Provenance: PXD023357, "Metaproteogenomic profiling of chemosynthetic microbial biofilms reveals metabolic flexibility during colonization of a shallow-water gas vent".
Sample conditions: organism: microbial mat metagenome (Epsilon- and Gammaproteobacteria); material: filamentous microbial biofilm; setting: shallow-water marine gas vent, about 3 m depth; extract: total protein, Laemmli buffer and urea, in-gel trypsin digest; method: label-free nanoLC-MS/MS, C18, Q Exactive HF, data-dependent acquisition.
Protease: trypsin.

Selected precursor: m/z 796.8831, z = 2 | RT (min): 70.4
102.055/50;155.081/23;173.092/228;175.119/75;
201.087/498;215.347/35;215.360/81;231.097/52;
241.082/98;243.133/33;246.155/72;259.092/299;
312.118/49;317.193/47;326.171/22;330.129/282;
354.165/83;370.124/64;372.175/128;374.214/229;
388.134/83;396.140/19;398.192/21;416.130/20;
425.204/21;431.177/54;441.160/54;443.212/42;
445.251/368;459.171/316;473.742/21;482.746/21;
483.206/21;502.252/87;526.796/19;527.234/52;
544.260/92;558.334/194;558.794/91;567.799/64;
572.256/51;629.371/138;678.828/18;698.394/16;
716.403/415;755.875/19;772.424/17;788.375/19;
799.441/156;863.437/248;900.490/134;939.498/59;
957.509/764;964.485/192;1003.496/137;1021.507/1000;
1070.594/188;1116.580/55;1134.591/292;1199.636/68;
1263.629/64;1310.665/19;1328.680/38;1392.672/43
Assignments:
175.119  y1
246.155  y2
317.193  y3
374.214  y4
445.251  y5
558.334  y6
629.371  y7
716.403  y8
863.437  y9
964.485  y10
482.746  y10²⁺
1021.507  y11
1134.591  y12
567.799  y12²⁺
1263.629  y13
1392.672  y14
201.087  b2
330.129  b3
459.171  b4
572.256  b5
698.394  y8-H2O
799.441  y9-CH4SO
900.490  y10-CH4SO
473.742  y10-H2O²⁺
957.509  y11-CH4SO
1003.496  y11-H2O
502.252  y11-H2O²⁺
1070.594  y12-CH4SO
1116.580  y12-H2O
558.794  y12-H2O²⁺
1199.636  y13-CH4SO
1328.680  y14-CH4SO
312.118  b3-H2O
441.160  b4-H2O
173.092  a2
431.177  a4
544.260  a5
788.375  precursor-NH3²⁺
231.097  internal-EE-CO
241.082  internal-EE-H2O
243.133  internal-EL
259.092  internal-EE
354.165  internal-EEL-H2O
370.124  internal-EEE-H2O
372.175  internal-EEL
388.134  internal-EEE
102.055  imm. E
Best hit: AEEELGTM(ox)SAIAGAAR, 0.99
Modifications: oxidation on M8
Chemical formula: C64H109N19O26S
Calculated monoisotopic mass: 1591.7512 Da
Error: +0.3 ppm
Backbone bonds with an ion: 14 of 15
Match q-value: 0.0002
Order not shown by the fragments: A1-E2